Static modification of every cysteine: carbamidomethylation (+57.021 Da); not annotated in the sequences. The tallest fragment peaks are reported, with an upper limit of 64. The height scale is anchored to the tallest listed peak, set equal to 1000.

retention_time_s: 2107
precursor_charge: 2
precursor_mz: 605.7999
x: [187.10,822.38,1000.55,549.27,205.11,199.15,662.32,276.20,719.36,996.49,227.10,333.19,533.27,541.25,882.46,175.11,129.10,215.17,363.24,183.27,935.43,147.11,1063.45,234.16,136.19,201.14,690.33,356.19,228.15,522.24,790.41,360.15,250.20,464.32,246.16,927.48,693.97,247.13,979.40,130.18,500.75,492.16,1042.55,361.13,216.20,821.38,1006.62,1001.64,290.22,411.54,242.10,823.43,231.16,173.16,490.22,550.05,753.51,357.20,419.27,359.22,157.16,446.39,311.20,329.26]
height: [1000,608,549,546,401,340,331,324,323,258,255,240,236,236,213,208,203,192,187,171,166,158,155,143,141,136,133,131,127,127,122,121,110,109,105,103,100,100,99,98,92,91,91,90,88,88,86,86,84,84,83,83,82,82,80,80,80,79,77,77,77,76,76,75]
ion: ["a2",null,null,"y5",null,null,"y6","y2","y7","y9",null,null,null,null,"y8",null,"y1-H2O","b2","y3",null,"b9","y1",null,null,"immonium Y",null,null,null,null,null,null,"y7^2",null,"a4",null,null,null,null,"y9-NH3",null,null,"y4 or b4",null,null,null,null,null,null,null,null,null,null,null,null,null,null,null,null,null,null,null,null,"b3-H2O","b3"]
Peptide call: TLNYGLGESEK
Match probability: 99%
Also possible: none
Elemental formula: C52H83N13O20; Monoisotopic mass: 1209.5877 Da; Matched intensity: 41%; Bond coverage: 8 of 10; Source protein: Protein-lysine N-methyltransferase SMYD4 (SMYD4, Q8IYR2); Location: 390-400; Organism: Homo sapiens; Observed mass: 1209.585 Da; Residues the ladder does not order: T1-L2, G7-E8

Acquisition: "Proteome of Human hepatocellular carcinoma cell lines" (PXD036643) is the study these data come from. The sample was sourced from Homo sapiens. Sample details: run type: fraction series; strain: HCCLM3; material: cultured cells; health: hepatocellular carcinoma; medium: DMEM with 10% fetal bovine serum; extract: whole-cell lysate tryptic peptides, high-pH reversed-phase fractionated; fraction: 2. The sample was digested using trypsin. Instrument used: Q Exactive HF. Fragmentation used: HCD. Expect fragment mass errors of up to 0.5 m/z.